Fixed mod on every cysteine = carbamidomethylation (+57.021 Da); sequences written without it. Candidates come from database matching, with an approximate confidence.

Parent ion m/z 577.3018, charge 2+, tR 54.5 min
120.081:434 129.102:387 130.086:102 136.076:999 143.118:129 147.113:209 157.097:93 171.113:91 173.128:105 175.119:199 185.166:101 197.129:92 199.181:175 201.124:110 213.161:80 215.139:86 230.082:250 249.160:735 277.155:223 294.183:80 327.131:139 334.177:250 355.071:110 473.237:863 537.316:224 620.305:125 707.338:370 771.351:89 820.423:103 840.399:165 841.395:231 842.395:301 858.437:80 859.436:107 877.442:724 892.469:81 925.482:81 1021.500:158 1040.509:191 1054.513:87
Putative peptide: IYGISFPNDK
Estimated confidence: 0.99
PTMs: none | Chemical formula: C54H80N12O16 | Error: +6.5 ppm | Explained intensity: 70% | Bond coverage: 7 of 9 | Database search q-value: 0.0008 | Precursor neutral mass: 1152.589 Da | Order not fixed by the main ion series: P7-D9
Marked peaks: 120.081 is F immonium; 129.102 is y1-H2O; 130.086 is y1-NH3; 136.076 is Y immonium; 143.118 is int(GI-CO); 147.113 is y1; 171.113 is int(GI); 173.128 is int(IS-CO); 201.124 is int(IS); 249.160 is a2; 277.155 is b2; 327.131 is int(PND); 334.177 is b3; 473.237 is y4; 620.305 is y5; 707.338 is y6; 820.423 is y7; 859.436 is y8-H2O; 877.442 is y8; 1040.509 is y9

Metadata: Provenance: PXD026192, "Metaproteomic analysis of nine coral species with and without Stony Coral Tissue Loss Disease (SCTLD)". Coral skeleton with tissue was lysed in 5% SDS by brushing and tip sonication, then reduced (DTT), alkylated (CAA) and trypsin-digested on micro S-traps; label-free bottom-up LC-MS/MS on an Orbitrap Fusion Lumos. The sample: organism: Colpophyllia natans; material: coral nubbin (tissue with skeleton). Digestion protease: trypsin. The peptides were measured on Orbitrap Fusion Lumos.